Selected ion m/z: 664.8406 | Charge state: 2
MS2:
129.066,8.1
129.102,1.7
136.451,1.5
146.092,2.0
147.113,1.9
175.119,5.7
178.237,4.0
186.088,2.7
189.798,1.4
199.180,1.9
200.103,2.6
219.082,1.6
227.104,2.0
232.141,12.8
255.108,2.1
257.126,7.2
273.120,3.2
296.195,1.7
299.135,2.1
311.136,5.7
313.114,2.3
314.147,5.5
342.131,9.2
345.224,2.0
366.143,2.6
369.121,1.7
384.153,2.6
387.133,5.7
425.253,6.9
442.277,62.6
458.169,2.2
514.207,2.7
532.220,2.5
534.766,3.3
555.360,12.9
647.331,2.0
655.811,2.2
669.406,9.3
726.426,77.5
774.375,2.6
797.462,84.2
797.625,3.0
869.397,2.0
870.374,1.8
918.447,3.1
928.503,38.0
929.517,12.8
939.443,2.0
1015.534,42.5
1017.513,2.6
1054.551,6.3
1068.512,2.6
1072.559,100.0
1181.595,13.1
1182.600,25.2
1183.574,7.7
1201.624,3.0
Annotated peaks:
129.07 → b2
175.12 → y1
186.09 → internal QG
200.10 → internal AQ
232.14 → y2
255.11 → internal QGS-H2O
257.13 → b3
273.12 → internal QGS
314.15 → b4
345.22 → y3
384.15 → b5-NH3
425.25 → y4-NH3
442.28 → y4
514.21 → b6-H2O
532.22 → b6
555.36 → y5
669.41 → y6
726.43 → y7
797.46 → y8
869.40 → b10-H2O
870.37 → b10-NH3
928.50 → y9
1015.53 → y10
1054.55 → y11-H2O
1072.56 → y11
1182.60 → y12-H2O
Best hit: GAQGSMAGNLPIGR, 99%
Monoisotopic mass: 1327.6667 Da
Precursor mass error: -0.0 ppm
Matched intensity: 83%
Protein match: Far upstream element-binding protein 3 isoform X2 (LOC113494229, A0A7E5VIV5)
Location: 201-214
Organism: Trichoplusia ni
Precursor neutral mass: 1327.667 Da

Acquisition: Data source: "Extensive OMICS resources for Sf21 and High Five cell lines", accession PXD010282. The study's record names Spodoptera frugiperda and Trichoplusia ni. Recorded for this sample: strain: High Five; material: cells; extract: tryptic peptides, high pH reversed-phase prefractionated; method: MaxQuant Andromeda peak list, HCD FTMS. Digestion: trypsin. The software merged each recognised isotope cluster into one peak at charge 1.